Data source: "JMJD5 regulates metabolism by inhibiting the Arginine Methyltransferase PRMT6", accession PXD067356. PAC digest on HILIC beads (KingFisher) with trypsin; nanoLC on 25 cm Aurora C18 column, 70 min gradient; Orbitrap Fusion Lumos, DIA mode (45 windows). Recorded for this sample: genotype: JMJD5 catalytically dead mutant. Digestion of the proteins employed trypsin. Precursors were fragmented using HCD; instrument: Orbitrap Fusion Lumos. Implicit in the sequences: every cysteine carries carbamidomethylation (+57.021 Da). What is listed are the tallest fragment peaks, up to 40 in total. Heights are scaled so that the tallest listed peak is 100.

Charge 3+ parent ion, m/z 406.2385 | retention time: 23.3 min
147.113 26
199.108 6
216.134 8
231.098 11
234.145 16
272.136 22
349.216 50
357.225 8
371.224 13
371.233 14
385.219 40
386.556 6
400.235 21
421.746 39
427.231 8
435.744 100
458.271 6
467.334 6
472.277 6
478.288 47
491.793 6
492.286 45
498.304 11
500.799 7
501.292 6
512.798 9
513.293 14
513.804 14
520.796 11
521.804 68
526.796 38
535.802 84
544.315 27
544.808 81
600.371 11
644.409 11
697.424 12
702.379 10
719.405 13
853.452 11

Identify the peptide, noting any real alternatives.
1. RDLISREISK - near certain

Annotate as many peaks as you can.
y1: 147.113
y2: 234.145
y6: 719.405
b2: 272.136
b3: 385.219
b4: 498.304
b6(2+): 371.224
b7(2+): 435.744
b8(2+): 492.286
b9(2+): 535.802
y2-H2O: 216.134
y6-NH3: 702.379
y9-H2O(2+): 521.804
b7-NH3: 853.452
b7-NH3(2+): 427.231
b9-H2O(2+): 526.796
a3: 357.225
parent-H2O(3+): 400.235

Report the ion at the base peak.
It is b7(2+) at m/z 435.744: the first 7 residues (RDLISRE), charge 2+.

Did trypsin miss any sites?
Missed cleavages: 2; C-terminal to R1 and R6.